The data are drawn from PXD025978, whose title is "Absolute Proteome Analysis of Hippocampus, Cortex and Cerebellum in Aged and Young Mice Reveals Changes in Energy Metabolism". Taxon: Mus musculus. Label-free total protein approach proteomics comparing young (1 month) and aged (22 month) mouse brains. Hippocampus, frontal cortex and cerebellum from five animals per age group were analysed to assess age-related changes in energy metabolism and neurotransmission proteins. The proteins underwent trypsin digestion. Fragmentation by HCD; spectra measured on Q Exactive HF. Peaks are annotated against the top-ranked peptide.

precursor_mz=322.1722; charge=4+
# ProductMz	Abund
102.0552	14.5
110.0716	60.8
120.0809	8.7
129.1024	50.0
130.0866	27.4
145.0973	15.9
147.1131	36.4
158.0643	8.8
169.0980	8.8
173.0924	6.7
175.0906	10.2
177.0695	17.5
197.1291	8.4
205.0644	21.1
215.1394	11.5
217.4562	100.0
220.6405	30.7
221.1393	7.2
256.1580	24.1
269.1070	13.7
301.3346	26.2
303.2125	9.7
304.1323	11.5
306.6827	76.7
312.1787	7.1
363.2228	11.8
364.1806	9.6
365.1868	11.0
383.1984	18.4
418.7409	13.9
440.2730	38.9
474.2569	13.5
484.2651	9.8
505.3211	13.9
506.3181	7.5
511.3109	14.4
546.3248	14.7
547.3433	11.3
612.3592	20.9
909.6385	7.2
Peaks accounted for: 102.0552 imm. E, 110.0716 imm. H, 129.1024 y(1)-H2O, 130.0866 y(1)-NH3, 145.0973 int(TA-CO), 147.1131 y(1), 173.0924 int(TA), 177.0695 a(2), 197.1291 int(IT-H2O), 205.0644 b(2), 215.1394 int(IT), 220.6405 y(3)^2, 256.1580 y(4)^2, 303.2125 y(2), 304.1323 b(3), 306.6827 y(5)^2, 363.2228 y(6)^2, 418.7409 y(7)-H2O^2, 440.2730 y(3), 511.3109 y(4), 612.3592 y(5)
Likeliest peptide: TCVQEITAHRK (0.99)
PTMs: none | Elemental formula: C53H92N18O17S | Precursor error: -0.9 ppm | Matched intensity: 63% | Neutral mass: 1284.660 Da